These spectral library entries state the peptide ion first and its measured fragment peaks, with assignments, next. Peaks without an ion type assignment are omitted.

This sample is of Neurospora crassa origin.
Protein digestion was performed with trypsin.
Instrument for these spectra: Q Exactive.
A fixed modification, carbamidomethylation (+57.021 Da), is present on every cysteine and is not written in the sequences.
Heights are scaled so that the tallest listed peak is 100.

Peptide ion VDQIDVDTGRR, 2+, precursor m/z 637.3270
101.07 / 40 "Imm-Q"
112.09 / 16 "Imm-R-NH3"
158.09 / 11 "y1-NH3"
175.12 / 100 "y1"
187.11 / 12 "a2"
215.10 / 18 "b2"
244.09 / 21 "internal-DQ"
343.16 / 37 "b3"
352.20 / 40 "y6++"
472.27 / 13 "y4-NH3"
489.29 / 33 "y4"
521.28 / 19 "y9-H2O++"
521.77 / 29 "y9-NH3++"
530.28 / 31 "y9++"
587.29 / 11 "y5-NH3"
686.35 / 11 "y6-NH3"
703.38 / 5 "y6"
801.38 / 22 "y7-NH3"
818.41 / 13 "y7"
Assignment confidence: firm, 99%

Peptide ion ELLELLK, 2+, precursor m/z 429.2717
102.06 / 16 "a1"
129.10 / 43 "y1-H2O"
130.09 / 42 "y1-NH3"
147.11 / 70 "y1"
199.18 / 13 "internal-LL-CO"
215.14 / 87 "a2"
225.12 / 14 "b2-H2O"
227.18 / 12 "internal-LL"
242.19 / 8 "y2-H2O"
243.13 / 100 "b2"
260.20 / 59 "y2"
328.22 / 2 "a3"
338.21 / 21 "b3-H2O"
356.22 / 39 "b3"
373.28 / 45 "y3"
467.25 / 2 "b4-H2O"
484.31 / 26 "y4-H2O"
502.33 / 41 "y4"
615.41 / 42 "y5"
Assignment confidence: firm, 99%

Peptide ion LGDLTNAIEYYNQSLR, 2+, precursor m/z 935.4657
136.08 / 15 "Imm-Y"
158.09 / 9 "y1-NH3"
171.11 / 15 "b2"
175.12 / 29 "y1"
183.11 / 10 "internal-SL-H2O"
186.09 / 9 "internal-NA"
197.13 / 12 "internal-LT-H2O"
201.12 / 14 "internal-SL"
215.14 / 14 "internal-LT"
216.10 / 11 "internal-TN"
286.14 / 100 "b3"
287.14 / 22 "internal-TNA"
299.17 / 8 "internal-NAI"
375.23 / 10 "y3"
387.19 / 11 "internal-GDLT"
400.22 / 11 "internal-LTNA"
503.30 / 9 "y4"
617.34 / 26 "y5"
668.33 / 9 "b7-NH3"
780.40 / 28 "y6"
943.47 / 52 "y7"
1054.50 / 9 "y8-H2O"
1072.51 / 76 "y8"
1185.59 / 52 "y9"
1256.63 / 28 "y10"
1370.67 / 25 "y11"
1471.72 / 16 "y12"
Assignment confidence: firm, 99%